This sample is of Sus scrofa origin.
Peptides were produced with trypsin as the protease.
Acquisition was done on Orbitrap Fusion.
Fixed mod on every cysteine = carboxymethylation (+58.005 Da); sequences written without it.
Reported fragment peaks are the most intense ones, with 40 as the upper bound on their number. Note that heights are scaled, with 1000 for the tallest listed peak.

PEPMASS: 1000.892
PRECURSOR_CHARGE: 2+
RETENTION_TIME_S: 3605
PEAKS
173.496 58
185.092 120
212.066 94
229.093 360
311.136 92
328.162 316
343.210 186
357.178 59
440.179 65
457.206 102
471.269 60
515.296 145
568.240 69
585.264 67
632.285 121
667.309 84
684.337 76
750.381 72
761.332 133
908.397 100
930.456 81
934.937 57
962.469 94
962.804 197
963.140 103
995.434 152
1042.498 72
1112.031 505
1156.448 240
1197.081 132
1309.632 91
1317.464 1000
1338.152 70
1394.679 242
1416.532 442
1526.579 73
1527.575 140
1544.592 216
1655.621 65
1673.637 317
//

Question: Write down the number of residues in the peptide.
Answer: It contains 16 residues.

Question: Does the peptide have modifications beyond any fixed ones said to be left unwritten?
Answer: Modifications to report: none.

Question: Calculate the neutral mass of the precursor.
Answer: The m/z less the proton mass (1.00728), all multiplied by 2, is 1999.769 Da.

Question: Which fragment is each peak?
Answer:
y3 +PAR	343.21
y4 +Q	471.27
y5 +C	632.29
y6 +E	761.33
y7 +F	908.40
y8 +S	995.43
y9 +C	1156.45
y10 +C	1317.46
y11 +V	1416.53
y12 +Q	1544.59
y13 +E	1673.64
b2 +NN	229.09
b3 +V	328.16
b4 +E	457.21
b5 +Q	585.26
b6 +V	684.34
y12-H2O	1526.58
y12-NH3	1527.58
y13-H2O	1655.62
b2-NH3	212.07
b3-NH3	311.14
b4-NH3	440.18
b5-NH3	568.24
b6-NH3	667.31
internal-VEQ	357.18

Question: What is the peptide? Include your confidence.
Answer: {"NNVEQVCCSFECQPAR": 0.99}

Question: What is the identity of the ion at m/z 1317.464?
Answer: For m/z 1317.464, the assignment is y10: the last 10 residues (CCSFECQPAR), charge 1+.

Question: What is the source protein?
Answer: Collagen alpha-1(VI) chain (A0A480QX91), residues 241 to 256; it is shared, with other genes numbering 4.

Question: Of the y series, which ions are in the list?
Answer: y3, y4, y5, y6, y7, y8, y9, y10, y11, y12 and y13.